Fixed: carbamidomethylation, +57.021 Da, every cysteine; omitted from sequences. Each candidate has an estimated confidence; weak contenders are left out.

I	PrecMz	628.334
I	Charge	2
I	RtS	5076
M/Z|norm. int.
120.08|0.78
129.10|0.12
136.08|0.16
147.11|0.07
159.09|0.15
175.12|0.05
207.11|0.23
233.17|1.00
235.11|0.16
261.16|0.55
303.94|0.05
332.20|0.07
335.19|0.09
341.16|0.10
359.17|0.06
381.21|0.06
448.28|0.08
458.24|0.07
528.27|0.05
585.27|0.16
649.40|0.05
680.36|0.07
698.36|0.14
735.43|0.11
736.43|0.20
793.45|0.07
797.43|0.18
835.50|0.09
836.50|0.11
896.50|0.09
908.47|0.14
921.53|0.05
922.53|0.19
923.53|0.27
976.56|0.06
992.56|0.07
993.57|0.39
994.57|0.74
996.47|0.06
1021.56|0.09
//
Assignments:
  147.11 y1
  381.21 y3
  680.36 y6
  793.45 y7
  908.47 y8
  1021.56 y9
  235.11 b2
  129.10 y1-18
  207.11 a2
  136.08 imm. Y
Proposed peptides:
1. AYIDLAEVYAK, probability 90%
Monoisotopic mass: 1254.6496 Da | Explained intensity: 16% | Bonds covered: 6 of 10 | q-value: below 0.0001 | From protein: Interferon induced protein with tetratricopeptide repeats 1B like 2 (Ifit1bl2, Q3U687) | Residues: 336-346 | Organism: Mus musculus | Neutral mass: 1254.653 Da | Residues the ladder does not order: A1-Y2, A6-V8, Y9-A10
Apparently also in the isolation window: FLASVSTVLTSK, charge 2, m/z 626.86; its peaks: b2 261.16, b3 332.20, y3 335.19, y4 448.28, y7 735.43, y9 921.53, y10 992.56

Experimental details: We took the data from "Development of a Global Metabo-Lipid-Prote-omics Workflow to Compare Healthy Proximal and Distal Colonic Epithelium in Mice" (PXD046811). The sample was sourced from Mus musculus. Sample conditions: genotype: wild type; health: healthy. Proteins were digested with trypsin. These are HCD spectra acquired on Q Exactive HF-X.